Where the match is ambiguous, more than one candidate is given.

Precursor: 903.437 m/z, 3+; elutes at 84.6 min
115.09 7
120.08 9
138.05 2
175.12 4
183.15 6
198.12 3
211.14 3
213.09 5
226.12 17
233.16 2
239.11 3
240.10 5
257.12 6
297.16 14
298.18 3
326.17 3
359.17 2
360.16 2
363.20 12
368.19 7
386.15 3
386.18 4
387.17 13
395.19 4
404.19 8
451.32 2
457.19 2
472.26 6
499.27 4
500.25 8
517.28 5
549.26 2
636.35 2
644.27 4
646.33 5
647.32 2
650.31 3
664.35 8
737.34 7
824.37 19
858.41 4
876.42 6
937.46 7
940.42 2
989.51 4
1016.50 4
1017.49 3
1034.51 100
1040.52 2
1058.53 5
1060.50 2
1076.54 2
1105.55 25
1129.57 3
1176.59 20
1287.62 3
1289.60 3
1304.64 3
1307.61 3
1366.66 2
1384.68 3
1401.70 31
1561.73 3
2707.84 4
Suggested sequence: QQFIFPDISAC[Carbamidomethyl]PQAAPLSSTADSTR - secure
Calculated mass: 2707.2912 Da
Matched intensity: 92%
Cleavages seen: 20 of 24
From protein: Kinase suppressor of ras 1 (Ksr1, A0A8I6AAT0)
Species: Rattus norvegicus
Neutral mass: 2707.289 Da
Ion assignments: y1 175.12, y3 363.20, y5 549.26, y6 650.31, y7 737.34, y8 824.37, y9 937.46, y10 1034.51, y11 1105.55, y12 1176.59, y13 1304.64, y14 1401.70, y15 1561.73, b2 257.12, b3 404.19, b4 517.28, b5 664.35, b7 876.42, b8 989.51, b9 1076.54, b11 1307.61, y10-H2O 1016.50, y10-NH3 1017.49, y13-NH3 1287.62, y14-NH3 1384.68, b2-H2O 239.11, b2-NH3 240.10, b3-H2O 386.18, b3-NH3 387.17, b4-H2O 499.27, b4-NH3 500.25, b5-H2O 646.33, b5-NH3 647.32, b7-H2O 858.41, b9-H2O 1058.53, b10-H2O 1129.57, b11-H2O 1289.60, a5 636.35, internal PL-CO 183.15, internal PQ-CO 198.12, internal PL 211.14, internal PD 213.09, internal PQ 226.12, internal PQA 297.16, internal PLS 298.18, internal PDI 326.17, internal FPD 360.16, internal PQAA 368.19, internal C[Carbamidomethyl]PQ 386.15, internal AC[Carbamidomethyl]PQ 457.19, internal PDISAC[Carbamidomethyl] 644.27, imm. F 120.08

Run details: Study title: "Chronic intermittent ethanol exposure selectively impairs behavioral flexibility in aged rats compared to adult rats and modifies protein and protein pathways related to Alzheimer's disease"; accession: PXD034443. The sample was taken from Rattus norvegicus. Experimental condition: material: hippocampus; time: young adult (8 weeks old at start); tmt mix: ethanol gavage and water gavage rats; fraction: 20. Enzymatic digestion was performed using trypsin. The spectra were recorded on Q Exactive HF.